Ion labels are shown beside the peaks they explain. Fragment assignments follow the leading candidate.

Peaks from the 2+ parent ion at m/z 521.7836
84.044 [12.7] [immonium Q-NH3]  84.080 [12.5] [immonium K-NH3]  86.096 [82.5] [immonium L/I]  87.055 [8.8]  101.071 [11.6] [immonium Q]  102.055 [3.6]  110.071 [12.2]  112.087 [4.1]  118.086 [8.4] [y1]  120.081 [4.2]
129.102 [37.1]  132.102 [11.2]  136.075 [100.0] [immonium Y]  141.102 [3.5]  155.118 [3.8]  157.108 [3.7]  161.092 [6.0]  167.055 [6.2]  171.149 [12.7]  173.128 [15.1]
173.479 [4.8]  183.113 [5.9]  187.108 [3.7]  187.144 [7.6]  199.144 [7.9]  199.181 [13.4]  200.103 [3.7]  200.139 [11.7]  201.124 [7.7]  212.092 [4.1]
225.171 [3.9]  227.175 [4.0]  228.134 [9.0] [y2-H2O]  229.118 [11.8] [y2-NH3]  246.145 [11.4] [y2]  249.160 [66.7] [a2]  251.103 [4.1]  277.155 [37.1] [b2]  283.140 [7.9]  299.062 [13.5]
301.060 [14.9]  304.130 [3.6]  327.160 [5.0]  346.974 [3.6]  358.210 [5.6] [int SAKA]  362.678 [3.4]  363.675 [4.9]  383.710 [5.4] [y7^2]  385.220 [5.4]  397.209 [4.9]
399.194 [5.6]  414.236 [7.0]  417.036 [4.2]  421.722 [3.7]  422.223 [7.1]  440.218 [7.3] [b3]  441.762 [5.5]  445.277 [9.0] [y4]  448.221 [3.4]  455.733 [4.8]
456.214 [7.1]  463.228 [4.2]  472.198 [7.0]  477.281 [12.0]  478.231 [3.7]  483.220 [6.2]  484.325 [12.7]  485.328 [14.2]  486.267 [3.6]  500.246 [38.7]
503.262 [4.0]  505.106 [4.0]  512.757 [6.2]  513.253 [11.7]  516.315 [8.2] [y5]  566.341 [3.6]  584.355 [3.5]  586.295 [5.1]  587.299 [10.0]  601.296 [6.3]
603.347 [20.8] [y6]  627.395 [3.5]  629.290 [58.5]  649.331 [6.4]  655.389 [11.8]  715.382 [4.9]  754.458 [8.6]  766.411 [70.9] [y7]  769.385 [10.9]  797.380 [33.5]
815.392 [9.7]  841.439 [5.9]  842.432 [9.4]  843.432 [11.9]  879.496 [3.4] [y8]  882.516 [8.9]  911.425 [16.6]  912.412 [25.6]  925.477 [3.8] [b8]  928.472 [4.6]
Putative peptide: YLYSAKAQV (almost certain)
Modifications: none; Chemical formula: C49H75N11O14; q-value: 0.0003; Measured neutral mass: 1041.553 Da
Probably mixed in: RIDDEPANL (2+, m/z 521.76): y1 132.102, b3 385.220, y4 414.236, b4 500.246, b5 629.290, b7 797.380, b8 911.425

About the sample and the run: The analysed material came from Homo sapiens. Conditions of this sample: run type: fraction series; strain: SK-N-MC expressing HLA-A*02:01; material: cells; health: Ewing sarcoma; treatment: interferon gamma; dose: 100 IU/mL; time: 24 h; extract: HLA class I peptides (bb7.2 immunoprecipitation); fraction: 4. The spectra come from peptides that were not subjected to protease digestion. MS/MS on Orbitrap Fusion, fragmentation by HCD.